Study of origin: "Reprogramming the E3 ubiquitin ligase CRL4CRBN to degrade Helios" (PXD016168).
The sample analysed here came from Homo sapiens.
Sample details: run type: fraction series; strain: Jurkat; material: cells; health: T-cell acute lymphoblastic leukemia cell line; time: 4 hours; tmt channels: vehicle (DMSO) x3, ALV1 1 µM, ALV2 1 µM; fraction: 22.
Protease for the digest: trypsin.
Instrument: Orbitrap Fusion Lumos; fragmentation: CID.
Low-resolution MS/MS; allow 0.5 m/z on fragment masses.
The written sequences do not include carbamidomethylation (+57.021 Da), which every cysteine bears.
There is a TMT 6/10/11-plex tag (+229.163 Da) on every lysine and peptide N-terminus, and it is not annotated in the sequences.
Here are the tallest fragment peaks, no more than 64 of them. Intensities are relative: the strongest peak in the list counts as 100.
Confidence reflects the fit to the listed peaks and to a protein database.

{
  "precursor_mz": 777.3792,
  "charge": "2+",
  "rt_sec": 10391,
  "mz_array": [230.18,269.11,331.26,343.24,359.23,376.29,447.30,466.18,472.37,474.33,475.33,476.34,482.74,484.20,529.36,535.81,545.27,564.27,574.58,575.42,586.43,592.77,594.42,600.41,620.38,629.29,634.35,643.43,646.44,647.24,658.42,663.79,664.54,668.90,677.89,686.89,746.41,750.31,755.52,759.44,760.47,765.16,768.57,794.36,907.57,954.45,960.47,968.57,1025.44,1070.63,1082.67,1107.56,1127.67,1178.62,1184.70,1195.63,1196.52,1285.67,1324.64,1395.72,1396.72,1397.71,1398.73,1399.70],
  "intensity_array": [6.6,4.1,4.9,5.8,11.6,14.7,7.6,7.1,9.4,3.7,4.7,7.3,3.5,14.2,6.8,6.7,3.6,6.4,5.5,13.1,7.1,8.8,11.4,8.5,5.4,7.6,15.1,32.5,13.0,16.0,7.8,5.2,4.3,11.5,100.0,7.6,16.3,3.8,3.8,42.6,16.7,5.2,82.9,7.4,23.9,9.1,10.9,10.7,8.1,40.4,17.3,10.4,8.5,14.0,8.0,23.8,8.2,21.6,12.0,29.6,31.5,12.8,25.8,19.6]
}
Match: LSVACFYGGTSY (confident)
Mods: only the fixed ones | Molecular formula: C68[13C]4H105N14[15N]O21S | Share of listed intensity explained: 32% | Source protein: ATP-dependent RNA helicase DDX50 (DDX50, Q9BQ39) | Protein positions: 238-249 | Observed mass: 1552.744 Da | Order not fixed by the main ion series: S2-V3, S11-Y12
Assignments:
* 768.57 = parent-H2O²⁺
* 1070.63 = b7
* 907.57 = b6
* 1285.67 = b10
* 760.47 = b5
* 647.24 = y6
* 484.20 = y5
* 954.45 = y8
* 1127.67 = b8
* 600.41 = b4
* 1025.44 = y9
* 1184.70 = b9
* 629.29 = y6-H2O
* 794.36 = y7
* 466.18 = y5-H2O
* 529.36 = b3
* 343.24 = b1
* 269.11 = y2